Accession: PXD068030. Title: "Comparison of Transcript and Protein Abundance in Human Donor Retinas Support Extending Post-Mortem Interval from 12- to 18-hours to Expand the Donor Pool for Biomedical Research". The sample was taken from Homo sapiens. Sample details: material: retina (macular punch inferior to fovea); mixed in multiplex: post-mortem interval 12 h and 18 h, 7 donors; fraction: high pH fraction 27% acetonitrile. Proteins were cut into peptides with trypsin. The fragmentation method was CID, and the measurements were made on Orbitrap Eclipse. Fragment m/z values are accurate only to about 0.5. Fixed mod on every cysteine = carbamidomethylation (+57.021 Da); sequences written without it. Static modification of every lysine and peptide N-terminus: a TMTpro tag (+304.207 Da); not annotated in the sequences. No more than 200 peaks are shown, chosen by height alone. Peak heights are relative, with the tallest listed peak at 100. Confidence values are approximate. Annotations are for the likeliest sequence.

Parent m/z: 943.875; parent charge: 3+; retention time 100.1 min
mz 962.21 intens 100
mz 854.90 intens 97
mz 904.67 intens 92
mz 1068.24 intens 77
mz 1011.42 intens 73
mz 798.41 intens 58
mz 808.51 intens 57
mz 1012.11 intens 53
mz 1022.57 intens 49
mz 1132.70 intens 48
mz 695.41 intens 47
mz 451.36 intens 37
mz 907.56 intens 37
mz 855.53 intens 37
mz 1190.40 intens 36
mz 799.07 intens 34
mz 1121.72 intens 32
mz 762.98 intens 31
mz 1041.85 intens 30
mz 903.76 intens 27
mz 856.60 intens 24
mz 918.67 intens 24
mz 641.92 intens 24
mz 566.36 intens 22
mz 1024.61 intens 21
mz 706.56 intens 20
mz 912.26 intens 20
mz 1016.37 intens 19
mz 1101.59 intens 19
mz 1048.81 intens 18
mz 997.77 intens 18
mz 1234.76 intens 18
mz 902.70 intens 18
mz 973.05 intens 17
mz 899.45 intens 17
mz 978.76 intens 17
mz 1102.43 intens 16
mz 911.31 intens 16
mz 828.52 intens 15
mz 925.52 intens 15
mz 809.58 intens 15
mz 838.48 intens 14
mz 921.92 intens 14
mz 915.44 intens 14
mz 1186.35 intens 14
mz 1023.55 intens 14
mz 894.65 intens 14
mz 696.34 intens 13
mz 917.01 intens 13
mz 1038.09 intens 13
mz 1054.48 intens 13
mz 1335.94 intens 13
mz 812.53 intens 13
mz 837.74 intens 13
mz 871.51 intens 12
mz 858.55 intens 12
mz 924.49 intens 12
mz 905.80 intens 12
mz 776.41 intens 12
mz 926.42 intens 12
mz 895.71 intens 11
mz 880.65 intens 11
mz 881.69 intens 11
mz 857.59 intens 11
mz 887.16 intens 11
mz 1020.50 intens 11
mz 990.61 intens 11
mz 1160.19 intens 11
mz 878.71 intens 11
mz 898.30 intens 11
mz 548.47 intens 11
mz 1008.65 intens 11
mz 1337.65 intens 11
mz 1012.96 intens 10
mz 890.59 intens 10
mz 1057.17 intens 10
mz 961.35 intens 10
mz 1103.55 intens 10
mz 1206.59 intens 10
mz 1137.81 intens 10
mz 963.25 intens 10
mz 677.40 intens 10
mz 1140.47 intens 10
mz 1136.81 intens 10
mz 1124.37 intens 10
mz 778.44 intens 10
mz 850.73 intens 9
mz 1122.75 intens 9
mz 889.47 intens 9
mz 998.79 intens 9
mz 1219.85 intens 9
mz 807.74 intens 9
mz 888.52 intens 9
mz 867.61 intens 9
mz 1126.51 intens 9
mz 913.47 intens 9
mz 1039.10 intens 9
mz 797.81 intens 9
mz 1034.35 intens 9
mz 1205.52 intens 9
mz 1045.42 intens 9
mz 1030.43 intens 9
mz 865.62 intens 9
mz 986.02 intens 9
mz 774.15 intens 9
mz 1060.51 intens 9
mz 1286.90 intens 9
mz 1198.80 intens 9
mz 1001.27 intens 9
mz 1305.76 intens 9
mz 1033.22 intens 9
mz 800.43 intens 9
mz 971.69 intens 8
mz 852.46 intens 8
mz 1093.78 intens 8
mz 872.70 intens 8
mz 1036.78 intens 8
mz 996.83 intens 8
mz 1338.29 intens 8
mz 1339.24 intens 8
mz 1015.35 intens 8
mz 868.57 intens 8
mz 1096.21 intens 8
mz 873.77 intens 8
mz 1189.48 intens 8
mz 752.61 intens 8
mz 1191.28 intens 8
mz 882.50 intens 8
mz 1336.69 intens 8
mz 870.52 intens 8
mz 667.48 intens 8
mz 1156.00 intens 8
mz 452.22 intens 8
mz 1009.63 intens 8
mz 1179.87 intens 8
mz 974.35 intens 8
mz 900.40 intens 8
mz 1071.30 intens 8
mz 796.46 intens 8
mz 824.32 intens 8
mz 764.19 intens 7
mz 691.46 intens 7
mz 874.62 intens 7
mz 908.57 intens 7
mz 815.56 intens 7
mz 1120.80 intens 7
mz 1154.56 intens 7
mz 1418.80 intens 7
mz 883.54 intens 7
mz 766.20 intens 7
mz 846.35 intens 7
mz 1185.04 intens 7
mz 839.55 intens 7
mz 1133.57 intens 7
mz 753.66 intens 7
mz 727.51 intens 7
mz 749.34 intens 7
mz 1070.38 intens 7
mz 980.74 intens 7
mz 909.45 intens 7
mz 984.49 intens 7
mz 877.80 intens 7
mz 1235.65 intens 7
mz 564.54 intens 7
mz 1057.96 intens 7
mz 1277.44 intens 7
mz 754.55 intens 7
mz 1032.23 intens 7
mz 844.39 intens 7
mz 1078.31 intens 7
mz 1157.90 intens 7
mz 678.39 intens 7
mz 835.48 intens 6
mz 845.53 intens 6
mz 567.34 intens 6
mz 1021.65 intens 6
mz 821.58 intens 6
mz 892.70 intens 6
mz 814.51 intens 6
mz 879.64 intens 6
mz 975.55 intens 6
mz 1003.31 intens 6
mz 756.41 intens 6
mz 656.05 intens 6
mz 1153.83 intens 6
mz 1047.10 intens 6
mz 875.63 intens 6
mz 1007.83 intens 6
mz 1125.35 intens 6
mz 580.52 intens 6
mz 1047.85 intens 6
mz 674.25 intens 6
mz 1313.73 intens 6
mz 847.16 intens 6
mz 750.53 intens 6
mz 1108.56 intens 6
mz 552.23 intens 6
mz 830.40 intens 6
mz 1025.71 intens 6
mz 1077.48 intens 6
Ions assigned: 451.36 y1, 566.36 y2, 695.41 y3, 808.51 y4, 907.56 y5, 1022.57 y6, 1121.72 y7, 1234.76 y8, 1305.76 y9, 1418.80 y10, 867.61 y13++, 706.56 b7++, 762.98 b8++, 798.41 b9++, 854.90 b10++, 904.67 b11++, 962.21 b12++, 1011.42 b13++, 1068.24 b14++, 1132.70 b15++, 1190.40 b16++, 677.40 y3-H2O, 452.22 y1 isotope, 567.34 y2 isotope, 696.34 y3 isotope, 809.58 y4 isotope, 908.57 y5 isotope, 1023.55 y6 isotope, 1122.75 y7 isotope, 1235.65 y8 isotope
Putative IDs:
- MKDLADELALVDVIEDK - 0.99
PTMs: only the fixed ones
Monoisotopic mass: 2828.6027 Da
Share of listed intensity explained: 37%
Bonds covered: 11 of 16
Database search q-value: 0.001
Source protein: L-lactate dehydrogenase A chain (LDHA, P00338)
Location: 41-57
Species: Homo sapiens
Precursor neutral mass: 2828.603 Da
Peptide ends: one end was not made by the enzyme
Order taken from the database: M1-L4, A5-E7